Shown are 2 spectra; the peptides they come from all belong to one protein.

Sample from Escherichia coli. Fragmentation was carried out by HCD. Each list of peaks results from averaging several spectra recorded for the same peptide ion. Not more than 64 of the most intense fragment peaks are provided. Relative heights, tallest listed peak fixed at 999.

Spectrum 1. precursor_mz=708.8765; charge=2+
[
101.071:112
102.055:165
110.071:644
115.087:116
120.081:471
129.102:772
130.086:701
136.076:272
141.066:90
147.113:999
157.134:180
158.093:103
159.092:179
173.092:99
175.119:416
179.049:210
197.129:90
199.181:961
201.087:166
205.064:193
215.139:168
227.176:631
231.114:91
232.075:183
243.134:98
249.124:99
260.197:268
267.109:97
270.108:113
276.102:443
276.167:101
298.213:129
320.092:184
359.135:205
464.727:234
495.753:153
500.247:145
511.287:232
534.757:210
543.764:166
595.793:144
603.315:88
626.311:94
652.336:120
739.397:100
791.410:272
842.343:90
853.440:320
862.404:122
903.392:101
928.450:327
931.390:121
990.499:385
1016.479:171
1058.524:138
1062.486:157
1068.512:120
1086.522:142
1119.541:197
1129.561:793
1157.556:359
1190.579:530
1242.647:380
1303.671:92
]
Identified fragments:
y1: 147.113
a2: 199.181
a11: 1129.561
y1-18: 129.102
y1-17: 130.086
imm(H): 110.071
b2: 227.176
y11: 1190.579
y9: 990.499
b11: 1157.556
b8: 928.450
y8: 853.440
y2: 260.197
b8(2+): 464.727
b10-18(2+): 534.757
y10: 1119.541
internal-AE: 201.087
b10(2+): 543.764
imm(E): 102.055
y9(2+): 495.753
b9(2+): 500.247
y11(2+): 595.793
b10: 1086.522
a10: 1058.524
b3: 298.213
y12(2+): 652.336
b10-18: 1068.512
y7: 739.397
internal-AE-28: 173.092
internal-EH: 267.109
y6: 626.311
y12: 1303.671
Sequence: LLAEHNLDASAIK and a sodium ion in place of a proton (+21.982 Da), position not fixed by the fragments 99%

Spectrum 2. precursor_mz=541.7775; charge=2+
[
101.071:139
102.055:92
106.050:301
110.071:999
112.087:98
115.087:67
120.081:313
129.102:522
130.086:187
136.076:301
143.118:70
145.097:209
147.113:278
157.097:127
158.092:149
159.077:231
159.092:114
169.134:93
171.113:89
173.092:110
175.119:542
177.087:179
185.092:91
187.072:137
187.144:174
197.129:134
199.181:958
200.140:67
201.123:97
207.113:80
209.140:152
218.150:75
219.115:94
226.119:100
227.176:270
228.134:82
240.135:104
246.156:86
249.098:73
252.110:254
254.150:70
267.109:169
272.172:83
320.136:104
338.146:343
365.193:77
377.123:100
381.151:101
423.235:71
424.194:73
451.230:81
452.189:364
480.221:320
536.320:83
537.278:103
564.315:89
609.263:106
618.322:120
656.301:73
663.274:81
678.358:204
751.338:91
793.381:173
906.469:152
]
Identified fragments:
imm(H): 110.071
a2: 199.181
internal-AEHN: 452.189
internal-AEH: 338.146
internal-HNLD: 480.221
y1: 106.050
b2: 227.176
y2-18: 159.077
b6: 678.358
y2: 177.087
b8: 906.469
internal-AEH-18: 320.136
internal-EHN: 381.151
imm(E): 102.055
b5: 564.315
a5: 536.320
internal-LAEH: 451.230
internal-HNL: 365.193
y6: 656.301
Sequence: LLAEHNLDAS 99%

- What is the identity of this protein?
  Dihydrolipoyllysine-residue succinyltransferase component of 2-oxoglutarate dehydrogenase complex (sucB, P0AFG6).

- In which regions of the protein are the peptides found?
  LLAEHNLDAS (121-130), LLAEHNLDASAIK (121-133).

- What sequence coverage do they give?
  The peptides include 13 of the 405 residues of the protein (3%).